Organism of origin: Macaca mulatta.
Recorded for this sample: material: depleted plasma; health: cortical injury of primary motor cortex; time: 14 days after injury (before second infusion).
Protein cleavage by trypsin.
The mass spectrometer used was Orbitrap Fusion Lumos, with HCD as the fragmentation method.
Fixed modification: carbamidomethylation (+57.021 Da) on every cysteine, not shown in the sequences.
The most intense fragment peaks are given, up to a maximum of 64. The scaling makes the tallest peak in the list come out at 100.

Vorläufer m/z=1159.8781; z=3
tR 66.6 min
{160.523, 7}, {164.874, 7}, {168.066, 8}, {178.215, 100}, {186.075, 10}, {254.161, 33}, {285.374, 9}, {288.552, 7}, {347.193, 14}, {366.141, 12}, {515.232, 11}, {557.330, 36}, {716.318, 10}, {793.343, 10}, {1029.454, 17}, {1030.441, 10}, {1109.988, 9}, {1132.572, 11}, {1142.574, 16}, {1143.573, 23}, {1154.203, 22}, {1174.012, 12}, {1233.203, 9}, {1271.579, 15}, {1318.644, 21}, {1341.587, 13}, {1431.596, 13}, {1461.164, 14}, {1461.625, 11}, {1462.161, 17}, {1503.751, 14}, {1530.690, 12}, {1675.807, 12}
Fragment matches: 347.193 y(3) +AEK, 557.330 y(5) +PI, 1132.572 y(9), 1318.644 y(11) +GE, 1503.751 y(13) +GK, 254.161 b(2) +RP, 1029.454 b(9), 515.232 b(9)++, 1271.579 b(11) +LE, 1431.596 b(12) +C, 716.318 b(12)++, 1530.690 b(13) +V, 1461.164 b(25)++, 1154.203 parent-NH3+++
Match: RPHETGGYMLECVCLGNGKGEWTCKPIAEK [fairly confident]
Modified residues: only the fixed ones | Molecular formula: C148H233N43O46S4 | Calculated mass: 3476.6098 Da | Error: +0.8 ppm | Cleavages seen: 10 of 29 | Protein: Fibronectin (FN1, G7N8U7) | Residues: 156-185 | Organism: Macaca mulatta | Neutral mass: 3476.612 Da | Order taken from the database: R1-P2, H3-M9, L10-E11, C14-N17, G18-K19, G20-E21, W22-K25, P26-I27, A28-K30